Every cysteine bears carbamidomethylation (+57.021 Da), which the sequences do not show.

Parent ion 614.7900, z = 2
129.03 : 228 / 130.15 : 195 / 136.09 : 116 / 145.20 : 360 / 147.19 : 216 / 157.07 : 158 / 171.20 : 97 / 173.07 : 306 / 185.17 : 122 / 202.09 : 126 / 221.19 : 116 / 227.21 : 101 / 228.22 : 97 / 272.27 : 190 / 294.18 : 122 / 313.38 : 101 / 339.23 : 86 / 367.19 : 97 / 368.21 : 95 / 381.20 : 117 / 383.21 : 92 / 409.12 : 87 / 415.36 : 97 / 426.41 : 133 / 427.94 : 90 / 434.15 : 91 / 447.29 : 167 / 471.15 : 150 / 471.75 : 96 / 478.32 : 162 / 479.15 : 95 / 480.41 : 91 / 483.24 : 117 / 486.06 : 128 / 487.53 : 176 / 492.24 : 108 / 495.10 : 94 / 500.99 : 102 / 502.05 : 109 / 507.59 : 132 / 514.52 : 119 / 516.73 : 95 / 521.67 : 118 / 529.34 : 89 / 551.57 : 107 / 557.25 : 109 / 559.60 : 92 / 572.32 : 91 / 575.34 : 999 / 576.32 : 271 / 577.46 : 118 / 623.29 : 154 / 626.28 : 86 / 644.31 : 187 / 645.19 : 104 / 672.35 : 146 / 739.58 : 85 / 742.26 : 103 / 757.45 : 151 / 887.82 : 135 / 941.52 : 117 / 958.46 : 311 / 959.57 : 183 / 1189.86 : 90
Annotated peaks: {"145.20": "a2", "147.19": "y1", "173.07": "b2", "294.18": "y2", "381.20": "y3", "478.32": "y4", "575.34": "y5", "576.32": "y5 isotope", "626.28": "a6", "644.31": "y6-H3PO4", "645.19": "y6-H3PO4 isotope", "742.26": "y6", "757.45": "y7-H3PO4", "958.46": "y9-H3PO4", "959.57": "y9-H3PO4 isotope"}
Likeliest peptide: ATSNLS(+79.97)PPSFK
Certainty: high
PTMs: phosphorylation on S6
Chemical formula: C51H82N13O20P
Monoisotopic mass: 1227.5537 Da
Precursor error: +9.6 ppm
Intensity explained: 39%
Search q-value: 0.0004
Taxon: Saccharomyces cerevisiae
Observed mass: 1227.565 Da
Order taken from the database: A1-T2, S3-L5

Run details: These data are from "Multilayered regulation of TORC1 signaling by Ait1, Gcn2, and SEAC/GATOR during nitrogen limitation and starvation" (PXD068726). The sample derives from Saccharomyces cerevisiae. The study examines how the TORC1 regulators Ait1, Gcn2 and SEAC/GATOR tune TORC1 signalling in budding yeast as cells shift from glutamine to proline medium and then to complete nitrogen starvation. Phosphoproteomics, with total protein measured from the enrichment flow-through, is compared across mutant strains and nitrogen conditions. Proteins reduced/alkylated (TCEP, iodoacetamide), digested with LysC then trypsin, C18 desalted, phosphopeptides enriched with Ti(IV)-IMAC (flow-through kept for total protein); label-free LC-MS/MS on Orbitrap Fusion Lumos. The digestion used trypsin. Data acquired on Orbitrap Fusion Lumos. MS2 resolution: low (0.5 m/z tolerance).